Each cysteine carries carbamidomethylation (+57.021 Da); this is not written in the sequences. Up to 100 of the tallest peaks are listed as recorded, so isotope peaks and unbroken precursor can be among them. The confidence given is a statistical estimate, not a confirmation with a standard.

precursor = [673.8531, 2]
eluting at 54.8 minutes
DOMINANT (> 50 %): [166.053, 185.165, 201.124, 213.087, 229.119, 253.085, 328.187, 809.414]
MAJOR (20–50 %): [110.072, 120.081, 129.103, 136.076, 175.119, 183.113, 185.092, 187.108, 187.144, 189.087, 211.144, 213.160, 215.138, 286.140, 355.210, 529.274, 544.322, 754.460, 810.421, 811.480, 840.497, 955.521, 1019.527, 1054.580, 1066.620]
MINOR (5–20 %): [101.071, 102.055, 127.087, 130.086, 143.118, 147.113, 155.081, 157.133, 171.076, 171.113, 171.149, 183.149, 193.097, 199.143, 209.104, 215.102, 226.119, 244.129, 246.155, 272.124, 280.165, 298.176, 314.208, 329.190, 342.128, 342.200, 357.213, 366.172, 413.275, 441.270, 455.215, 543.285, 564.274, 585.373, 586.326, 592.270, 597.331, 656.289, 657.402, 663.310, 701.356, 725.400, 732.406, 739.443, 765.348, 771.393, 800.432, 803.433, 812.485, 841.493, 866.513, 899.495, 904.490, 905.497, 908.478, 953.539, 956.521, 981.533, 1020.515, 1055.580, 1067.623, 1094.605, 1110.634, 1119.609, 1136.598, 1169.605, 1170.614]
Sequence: LDVDTARPLLSM(+15.99)
P(correct): 0.99
Modifications: oxidation on M12 | Theoretical neutral mass: 1345.6912 Da | Error: +0.4 ppm | Protein: Uncharacterized protein (PHATR_46710, B5Y3J4) | Protein positions: 431-442 | Measured neutral mass: 1345.692 Da | Specificity: one end was not made by the enzyme | Order not shown by the fragments: L1-D2, P8-L9
Peak assignments: 328.187: b3; 229.119: b2; 253.085: y2; 201.124: a2; 166.053: y1; 955.521: y9-CH4SO; 189.087: y2-CH4SO; 840.497: y8-CH4SO; 1019.527: y9; 1066.620: a10; 1054.580: y10-CH4SO; 904.490: y8; 953.539: a9; 956.521: y9-CH4SO 13C; 739.443: y7-CH4SO; 771.393: b7; 841.493: y8-CH4SO 13C; 102.055: y1-CH4SO; 732.406: y6; 329.190: TAR internal; 1067.623: a10 13C; 981.533: b9; 1094.605: b10; 366.172: y3; 1055.580: y10-CH4SO 13C; 314.208: LLS internal; 803.433: y7; 905.497: y8 13C

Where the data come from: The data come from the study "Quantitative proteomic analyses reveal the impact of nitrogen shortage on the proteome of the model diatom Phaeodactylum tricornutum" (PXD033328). Species: Phaeodactylum tricornutum. Recorded for this sample: strain: Pt1 CCMP2561; material: cells; time: 7 days. Peptides were produced with trypsin as the protease. Setup: Q Exactive HF, HCD.